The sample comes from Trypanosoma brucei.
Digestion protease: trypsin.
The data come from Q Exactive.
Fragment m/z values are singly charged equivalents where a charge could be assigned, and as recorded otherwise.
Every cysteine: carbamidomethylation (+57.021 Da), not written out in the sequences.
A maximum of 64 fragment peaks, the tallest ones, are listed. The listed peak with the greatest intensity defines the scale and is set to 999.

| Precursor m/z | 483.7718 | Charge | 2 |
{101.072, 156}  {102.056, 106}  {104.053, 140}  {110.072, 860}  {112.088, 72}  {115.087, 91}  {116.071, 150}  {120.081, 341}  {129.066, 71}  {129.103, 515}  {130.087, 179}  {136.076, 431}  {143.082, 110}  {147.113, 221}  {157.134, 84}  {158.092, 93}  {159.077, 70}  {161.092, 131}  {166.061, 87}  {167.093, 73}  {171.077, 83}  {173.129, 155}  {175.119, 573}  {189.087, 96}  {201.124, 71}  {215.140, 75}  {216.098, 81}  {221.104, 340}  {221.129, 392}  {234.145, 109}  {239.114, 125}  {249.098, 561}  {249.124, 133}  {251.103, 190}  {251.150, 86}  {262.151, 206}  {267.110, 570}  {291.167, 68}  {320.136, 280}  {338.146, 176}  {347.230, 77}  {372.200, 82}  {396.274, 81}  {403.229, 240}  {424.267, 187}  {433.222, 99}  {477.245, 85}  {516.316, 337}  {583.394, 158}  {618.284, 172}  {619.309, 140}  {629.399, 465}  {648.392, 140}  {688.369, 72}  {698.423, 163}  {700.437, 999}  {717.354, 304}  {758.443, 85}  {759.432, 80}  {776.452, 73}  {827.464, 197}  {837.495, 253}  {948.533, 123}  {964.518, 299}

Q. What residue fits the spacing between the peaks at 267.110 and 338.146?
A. The observed gap, 71.036, agrees with the residue mass of alanine (A), 71.037.

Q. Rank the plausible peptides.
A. EHALLVER (near certain, 99%)

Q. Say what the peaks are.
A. 175.12: y1, 403.23: y3, 516.32: y4, 629.40: y5, 700.44: y6, 837.50: y7, 267.11: b2, 338.15: b3, 158.09: y1-NH3, 249.10: b2-H2O, 320.14: b3-H2O, 433.22: b4-H2O, 102.06: a1, 239.11: a2, 110.07: immonium H, 112.09: immonium R-NH3

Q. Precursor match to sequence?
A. Theoretical m/z 483.7720; mass error -0.4 ppm.

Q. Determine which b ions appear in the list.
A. b2 and b3.

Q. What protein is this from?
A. SCAMP family protein (Tb11.50.0002, Q387I0), residues 164 to 171; it is shared, with other genes numbering 1.